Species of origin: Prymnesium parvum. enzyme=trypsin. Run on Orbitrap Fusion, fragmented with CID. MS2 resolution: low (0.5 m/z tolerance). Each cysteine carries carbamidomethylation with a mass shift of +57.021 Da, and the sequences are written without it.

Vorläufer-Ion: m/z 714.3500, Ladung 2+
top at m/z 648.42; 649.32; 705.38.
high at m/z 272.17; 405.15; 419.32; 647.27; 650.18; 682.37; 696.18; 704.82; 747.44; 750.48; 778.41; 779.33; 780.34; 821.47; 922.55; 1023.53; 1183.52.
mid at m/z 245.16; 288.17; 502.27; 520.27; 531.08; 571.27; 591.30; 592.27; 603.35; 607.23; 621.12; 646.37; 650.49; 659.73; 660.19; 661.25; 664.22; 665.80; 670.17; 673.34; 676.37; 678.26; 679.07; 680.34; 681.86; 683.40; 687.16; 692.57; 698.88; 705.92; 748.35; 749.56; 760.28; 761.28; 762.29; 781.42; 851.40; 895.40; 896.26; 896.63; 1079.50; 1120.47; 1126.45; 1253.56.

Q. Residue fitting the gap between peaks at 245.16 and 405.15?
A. The residue mass of cysteine (C) with carbamidomethylation is 160.03, which matches the gap of 159.99.

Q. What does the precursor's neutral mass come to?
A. 1426.685 Da [(m/z − 1.00728) × 2].

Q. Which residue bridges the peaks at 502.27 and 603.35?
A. The interval measures 101.08 and matches threonine (T), residue mass 101.05.

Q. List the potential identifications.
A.
#1 PFCTTAM[Oxidation]TTLLR (0.99)

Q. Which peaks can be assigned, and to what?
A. 245.16 [b2+]; 288.17 [y2+]; 405.15 [b3+]; 502.27 [y4+]; 592.27 [y10++]; 603.35 [y5+]; 607.23 [b5+]; 660.19 [b6-H2O+]; 665.80 [y11++]; 678.26 [b6+]; 705.38 [prec-H2O++]; 750.48 [y6+]; 821.47 [y7+]; 922.55 [y8+]; 1023.53 [y9+]; 1183.52 [y10+]; 1253.56 [b11+]